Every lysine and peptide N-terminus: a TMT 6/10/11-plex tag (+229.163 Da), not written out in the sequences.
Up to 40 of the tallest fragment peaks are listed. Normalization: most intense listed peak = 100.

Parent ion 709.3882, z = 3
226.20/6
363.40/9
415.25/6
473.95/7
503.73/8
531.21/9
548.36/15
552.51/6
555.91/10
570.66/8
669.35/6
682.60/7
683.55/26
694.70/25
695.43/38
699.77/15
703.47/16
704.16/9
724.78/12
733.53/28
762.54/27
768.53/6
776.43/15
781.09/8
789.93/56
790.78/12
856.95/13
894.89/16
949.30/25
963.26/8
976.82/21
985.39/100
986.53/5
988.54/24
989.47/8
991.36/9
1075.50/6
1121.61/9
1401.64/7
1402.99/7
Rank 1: GQGPRPQTSPETLPLYR
How sure: very high, 99%
Modifications: only the fixed ones
Elemental formula: C91[13C]4H153N26[15N]O28
Intensity explained: 46%
Protein: ADAMTS-like protein 4 (ADAMTSL4, Q6UY14)
Ion assignments:
789.93	b13^2
733.53	b12^2
762.54	y6
988.54	y8
976.82	b16^2
894.89	b15^2
703.47	p-H2O^3
548.36	y4
856.95	y15^2
724.78	b12-H2O^2 or b12-NH3^2
1121.61	b9-NH3
531.21	y4-NH3
363.40	b5^2
781.09	b13-H2O^2
989.47	y8 13C
1401.64	y12
415.25	b2
1075.50	y9
226.20	y3^2

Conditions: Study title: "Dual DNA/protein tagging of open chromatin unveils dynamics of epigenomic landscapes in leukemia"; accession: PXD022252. Taxonomy: Homo sapiens. Conditions of this sample: material: nuclear lysate; extract: streptavidin enrichment of biotin-tagged chromatin proteins. Protein digestion was performed with trypsin. MS/MS on LTQ Orbitrap, fragmentation by CID. Fragment m/z values are accurate only to about 0.5.